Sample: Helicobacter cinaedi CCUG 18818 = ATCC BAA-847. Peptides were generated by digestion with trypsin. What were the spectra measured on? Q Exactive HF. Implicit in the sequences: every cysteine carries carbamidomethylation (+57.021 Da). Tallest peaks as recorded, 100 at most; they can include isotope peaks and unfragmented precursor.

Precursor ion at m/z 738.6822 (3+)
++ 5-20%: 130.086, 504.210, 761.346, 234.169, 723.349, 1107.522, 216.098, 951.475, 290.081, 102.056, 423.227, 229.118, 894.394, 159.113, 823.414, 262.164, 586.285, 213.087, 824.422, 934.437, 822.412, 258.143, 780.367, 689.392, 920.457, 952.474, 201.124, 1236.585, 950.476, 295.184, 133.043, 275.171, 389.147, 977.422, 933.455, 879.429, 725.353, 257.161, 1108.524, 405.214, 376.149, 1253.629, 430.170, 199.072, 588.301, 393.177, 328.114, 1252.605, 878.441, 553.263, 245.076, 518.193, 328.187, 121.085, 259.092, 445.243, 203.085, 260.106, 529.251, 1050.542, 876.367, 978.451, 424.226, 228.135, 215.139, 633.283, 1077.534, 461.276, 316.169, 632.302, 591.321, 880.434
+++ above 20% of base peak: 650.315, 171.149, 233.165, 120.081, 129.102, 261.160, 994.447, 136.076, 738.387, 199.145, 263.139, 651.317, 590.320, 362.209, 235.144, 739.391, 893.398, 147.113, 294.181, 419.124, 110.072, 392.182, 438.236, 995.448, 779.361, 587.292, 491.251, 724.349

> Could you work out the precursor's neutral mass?
In daltons, 2213.025, from (m/z − 1.00728) × 3.

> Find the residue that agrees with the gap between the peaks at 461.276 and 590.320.
The residue mass of glutamate (E) is 129.043, which matches the gap of 129.044.

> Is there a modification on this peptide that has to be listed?
No, there is none to report.

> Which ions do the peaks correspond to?
y5	650.315
a2	171.149
y1-H2O	129.102
y8	994.447
imm. Y	136.076
b2	199.145
y5 isotope	651.317
b5	590.320
b3	362.209
y7	893.398
y1	147.113
internal CEE	419.124
internal YVE	392.182
y3	438.236
y8 isotope	995.448
y6	779.361
internal VYVE	491.251
y1-NH3	130.086
internal PDYQ	504.210
y6-H2O	761.346
b9	1107.522
imm. E	102.056
y7 isotope	894.394
y2-NH3	258.143
y6 isotope	780.367
b6	689.392
y10	1236.585
imm. C(cam)	133.043
y2	275.171
internal EVC	389.147
y8-NH3	977.422
y2-H2O	257.161
b9 isotope	1108.524
internal PDY	376.149
y4	553.263
internal EVCE	518.193
internal VEV	328.187
y7-NH3	876.367
b8	978.451
y5-NH3	633.283
b4	461.276
y5-H2O	632.302
b5 isotope	591.321

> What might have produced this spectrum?
VVYVEVCEEITNEPDYQK (confidence 0.99)

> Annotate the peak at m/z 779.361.
The peak at m/z 779.361 belongs to y6, i.e. the last 6 residues (EPDYQK), charge 1+.

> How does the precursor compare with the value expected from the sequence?
The theoretical value, m/z 738.6805, yields a relative error of +2.2 ppm.